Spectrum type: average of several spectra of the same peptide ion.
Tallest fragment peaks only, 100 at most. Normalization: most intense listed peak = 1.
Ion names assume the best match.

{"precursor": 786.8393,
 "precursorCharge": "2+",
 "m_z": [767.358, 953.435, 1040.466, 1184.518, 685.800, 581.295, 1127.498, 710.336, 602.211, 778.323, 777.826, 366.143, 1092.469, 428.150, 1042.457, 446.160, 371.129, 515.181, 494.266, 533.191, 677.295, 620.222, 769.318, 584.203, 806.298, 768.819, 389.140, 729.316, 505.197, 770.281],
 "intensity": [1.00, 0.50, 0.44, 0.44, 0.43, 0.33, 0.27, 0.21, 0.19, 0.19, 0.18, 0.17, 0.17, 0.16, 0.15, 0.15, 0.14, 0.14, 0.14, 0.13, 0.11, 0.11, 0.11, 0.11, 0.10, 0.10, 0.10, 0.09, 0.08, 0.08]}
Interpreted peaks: y4 494.266 | y5 +S 581.295 | y6 +E 710.336 | y7 +G 767.358 | y8 +W 953.435 | y9 +S 1040.466 | y10 +S 1127.498 | y11 +G 1184.518 | y12²⁺ +W 685.800 | y13²⁺ +S 729.316 | b3 +N[Deamidated]SW 389.140 | b4 +G 446.160 | b5 +S 533.191 | b6 +S 620.222 | b7 +W 806.298 | b3-H2O 371.129 | b4-H2O 428.150 | b5-H2O 515.181 | b6-H2O 602.211 | a5 505.197 | p-H2O²⁺ 777.826 | p-NH3²⁺ 778.323
Peptide candidates:
1. N[Deamidated]SWGSSWGESGYVR | very high
Formula: C69H93N19O24
Monoisotopic mass: 1571.6641 Da

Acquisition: Sample species: Zea mays. Spectra were acquired by CID fragmentation.